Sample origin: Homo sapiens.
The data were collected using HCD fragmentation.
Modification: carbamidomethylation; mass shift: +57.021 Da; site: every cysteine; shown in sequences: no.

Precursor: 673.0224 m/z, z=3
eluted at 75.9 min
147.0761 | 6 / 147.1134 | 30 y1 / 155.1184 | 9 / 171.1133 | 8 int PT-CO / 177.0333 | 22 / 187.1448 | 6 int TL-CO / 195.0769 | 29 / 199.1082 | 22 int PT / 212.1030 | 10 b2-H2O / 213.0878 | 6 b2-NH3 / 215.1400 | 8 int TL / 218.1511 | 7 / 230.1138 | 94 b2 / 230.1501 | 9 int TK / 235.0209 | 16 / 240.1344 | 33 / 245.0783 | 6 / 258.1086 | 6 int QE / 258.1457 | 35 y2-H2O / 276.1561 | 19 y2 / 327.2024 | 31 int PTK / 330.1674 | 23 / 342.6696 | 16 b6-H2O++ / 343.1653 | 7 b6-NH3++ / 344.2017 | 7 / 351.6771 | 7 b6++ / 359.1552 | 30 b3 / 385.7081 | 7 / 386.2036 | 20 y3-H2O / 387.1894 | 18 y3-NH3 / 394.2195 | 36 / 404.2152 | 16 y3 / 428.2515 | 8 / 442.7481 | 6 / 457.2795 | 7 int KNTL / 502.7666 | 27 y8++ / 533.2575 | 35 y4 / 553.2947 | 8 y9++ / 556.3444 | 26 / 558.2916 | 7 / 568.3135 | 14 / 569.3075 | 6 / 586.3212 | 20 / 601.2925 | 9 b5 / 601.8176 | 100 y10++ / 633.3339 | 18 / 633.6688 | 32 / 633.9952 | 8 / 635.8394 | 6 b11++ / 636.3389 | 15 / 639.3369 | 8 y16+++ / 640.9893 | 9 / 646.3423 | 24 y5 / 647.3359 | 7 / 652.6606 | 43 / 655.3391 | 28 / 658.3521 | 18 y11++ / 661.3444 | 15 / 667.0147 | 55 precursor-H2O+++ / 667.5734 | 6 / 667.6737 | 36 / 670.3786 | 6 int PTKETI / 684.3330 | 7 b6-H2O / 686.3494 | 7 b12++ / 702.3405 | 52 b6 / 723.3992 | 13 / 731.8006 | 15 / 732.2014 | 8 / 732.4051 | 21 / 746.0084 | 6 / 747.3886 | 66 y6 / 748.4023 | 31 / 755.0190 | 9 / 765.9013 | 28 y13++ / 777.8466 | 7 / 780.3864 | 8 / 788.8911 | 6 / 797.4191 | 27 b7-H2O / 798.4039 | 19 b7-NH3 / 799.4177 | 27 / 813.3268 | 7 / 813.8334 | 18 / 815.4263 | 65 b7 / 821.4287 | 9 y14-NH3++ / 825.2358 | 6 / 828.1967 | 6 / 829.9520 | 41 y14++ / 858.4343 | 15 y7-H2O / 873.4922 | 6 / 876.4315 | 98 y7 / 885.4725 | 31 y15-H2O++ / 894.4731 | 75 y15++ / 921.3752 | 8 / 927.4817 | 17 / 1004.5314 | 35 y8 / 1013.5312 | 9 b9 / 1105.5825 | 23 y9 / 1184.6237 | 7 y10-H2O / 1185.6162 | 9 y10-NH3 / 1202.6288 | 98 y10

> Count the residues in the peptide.
The peptide is 17 residues long.

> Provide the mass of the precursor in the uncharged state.
That works out to 2016.045 Da: (m/z − 1.00728) × 3.

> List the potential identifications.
{"TQEKNTLPTKETIEQEK": "99%"}